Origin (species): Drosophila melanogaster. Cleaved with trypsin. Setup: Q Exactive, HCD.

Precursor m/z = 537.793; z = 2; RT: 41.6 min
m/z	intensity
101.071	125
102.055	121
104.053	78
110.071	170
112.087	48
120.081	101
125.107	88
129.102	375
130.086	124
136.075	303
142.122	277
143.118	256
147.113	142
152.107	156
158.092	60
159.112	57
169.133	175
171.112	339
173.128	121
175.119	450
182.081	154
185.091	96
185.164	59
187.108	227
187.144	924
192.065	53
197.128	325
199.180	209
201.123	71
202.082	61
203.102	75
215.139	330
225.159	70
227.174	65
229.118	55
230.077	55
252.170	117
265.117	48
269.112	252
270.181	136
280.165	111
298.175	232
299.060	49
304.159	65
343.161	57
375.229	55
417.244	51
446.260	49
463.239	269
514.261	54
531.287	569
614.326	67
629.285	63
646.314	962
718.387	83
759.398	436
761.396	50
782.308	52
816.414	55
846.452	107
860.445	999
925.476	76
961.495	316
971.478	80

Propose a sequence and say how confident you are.
LTTIDNLER (0.99)

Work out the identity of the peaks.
{"860.445": "y7", "646.314": "y5", "187.144": "a2", "531.287": "y4", "175.119": "y1", "759.398": "y6", "215.139": "b2", "197.128": "b2-H2O", "961.495": "y8", "298.175": "b3-H2O", "102.055": "immonium E", "185.091": "int TT-H2O", "203.102": "int TT", "201.123": "int ID-CO", "304.159": "y2", "629.285": "y5-NH3", "202.082": "int DN-CO", "158.092": "y1-NH3", "343.161": "int IDN", "229.118": "int ID", "230.077": "int DN", "514.261": "y4-NH3", "417.244": "y3", "112.087": "immonium R-NH3"}

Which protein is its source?
DREF transcription factor (Dref, O96083), residues 546 to 554.